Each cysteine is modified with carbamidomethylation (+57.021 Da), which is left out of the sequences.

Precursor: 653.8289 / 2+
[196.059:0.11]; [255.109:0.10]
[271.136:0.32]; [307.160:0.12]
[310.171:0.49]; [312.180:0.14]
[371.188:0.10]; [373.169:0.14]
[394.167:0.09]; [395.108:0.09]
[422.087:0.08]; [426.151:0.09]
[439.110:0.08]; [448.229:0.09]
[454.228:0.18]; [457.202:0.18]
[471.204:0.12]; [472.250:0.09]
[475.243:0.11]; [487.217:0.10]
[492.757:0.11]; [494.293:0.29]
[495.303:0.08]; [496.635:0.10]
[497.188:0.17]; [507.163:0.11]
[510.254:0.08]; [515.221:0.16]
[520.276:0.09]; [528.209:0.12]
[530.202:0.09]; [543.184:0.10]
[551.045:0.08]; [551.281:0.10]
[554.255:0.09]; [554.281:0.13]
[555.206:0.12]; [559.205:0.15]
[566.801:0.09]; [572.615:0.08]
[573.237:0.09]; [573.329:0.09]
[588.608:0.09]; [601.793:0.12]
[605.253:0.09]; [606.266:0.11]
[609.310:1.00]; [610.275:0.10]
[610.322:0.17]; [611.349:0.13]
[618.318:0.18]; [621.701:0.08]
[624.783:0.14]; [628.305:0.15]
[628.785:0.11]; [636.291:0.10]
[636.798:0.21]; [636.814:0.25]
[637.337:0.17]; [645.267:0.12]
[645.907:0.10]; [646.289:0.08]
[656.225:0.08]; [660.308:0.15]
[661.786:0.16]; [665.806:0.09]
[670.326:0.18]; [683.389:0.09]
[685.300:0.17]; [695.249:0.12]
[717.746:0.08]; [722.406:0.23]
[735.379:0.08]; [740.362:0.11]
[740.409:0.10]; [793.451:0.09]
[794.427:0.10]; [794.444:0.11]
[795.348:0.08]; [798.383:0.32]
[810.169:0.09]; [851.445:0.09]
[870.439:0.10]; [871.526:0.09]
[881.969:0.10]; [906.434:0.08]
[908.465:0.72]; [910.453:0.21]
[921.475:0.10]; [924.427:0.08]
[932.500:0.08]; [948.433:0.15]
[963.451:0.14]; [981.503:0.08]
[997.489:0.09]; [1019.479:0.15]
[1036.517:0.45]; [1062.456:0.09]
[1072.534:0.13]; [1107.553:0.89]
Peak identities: {"b3": 271.136, "y2": 310.171, "int(ALDA)": 371.188, "y4": 494.293, "b5-NH3": 497.188, "y9-NH3^2": 510.254, "y10^2": 554.281, "y11-H2O^2": 609.310, "y11^2": 618.318, "y6": 722.406, "y7": 793.451, "b8-H2O": 795.348, "y8": 908.465, "b10": 997.489, "y9-NH3": 1019.479, "y9": 1036.517, "y10": 1107.553}
Hits:
1) AQAQDALDALYK	0.99
PTMs: none
Calculated mass: 1305.6565 Da
Cleavage: one end was not made by the enzyme

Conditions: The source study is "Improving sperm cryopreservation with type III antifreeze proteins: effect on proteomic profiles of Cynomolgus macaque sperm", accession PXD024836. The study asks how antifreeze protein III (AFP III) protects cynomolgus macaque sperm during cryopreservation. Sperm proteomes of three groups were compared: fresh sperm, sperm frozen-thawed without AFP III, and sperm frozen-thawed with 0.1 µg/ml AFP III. Sample details: organism: Macaca fascicularis; material: sperm. Enzyme used for proteolysis: trypsin. These spectra were measured on timsTOF Pro.